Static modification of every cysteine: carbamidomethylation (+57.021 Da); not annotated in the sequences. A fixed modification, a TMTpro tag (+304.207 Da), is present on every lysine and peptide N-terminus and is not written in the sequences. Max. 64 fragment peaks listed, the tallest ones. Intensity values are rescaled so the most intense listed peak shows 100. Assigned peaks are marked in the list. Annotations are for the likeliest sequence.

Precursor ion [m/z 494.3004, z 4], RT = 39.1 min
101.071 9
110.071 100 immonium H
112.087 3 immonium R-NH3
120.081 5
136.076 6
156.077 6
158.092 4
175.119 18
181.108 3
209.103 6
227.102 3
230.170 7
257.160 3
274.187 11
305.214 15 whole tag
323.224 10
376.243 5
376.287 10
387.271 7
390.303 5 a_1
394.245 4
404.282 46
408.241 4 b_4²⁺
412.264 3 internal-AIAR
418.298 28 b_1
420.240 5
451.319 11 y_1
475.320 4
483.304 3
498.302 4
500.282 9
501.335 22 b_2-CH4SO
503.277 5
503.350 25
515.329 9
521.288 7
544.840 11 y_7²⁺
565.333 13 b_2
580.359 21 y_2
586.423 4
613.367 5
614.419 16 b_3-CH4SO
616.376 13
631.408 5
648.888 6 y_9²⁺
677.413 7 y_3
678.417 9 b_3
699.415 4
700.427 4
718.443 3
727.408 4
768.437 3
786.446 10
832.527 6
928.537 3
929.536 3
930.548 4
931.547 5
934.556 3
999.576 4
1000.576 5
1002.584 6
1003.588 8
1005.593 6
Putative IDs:
1. LM(ox)LHAAIARPEK (0.99)
PTMs: oxidation on M2; Cleavages seen: 8 of 11; Protein match: Palmitoyl-protein thioesterase ABHD10, mitochondrial (ABHD10, Q9NUJ1); Position in protein: 157-168; Organism: Homo sapiens; Neutral mass: 1973.172 Da; Termini: one end was not made by the enzyme

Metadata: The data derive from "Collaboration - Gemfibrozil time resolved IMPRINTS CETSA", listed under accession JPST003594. The sample was prepared from Homo sapiens. Sample details: strain: PC3; fraction: 18. The proteins had been digested by trypsin. Which instrument and fragmentation? Q Exactive and HCD.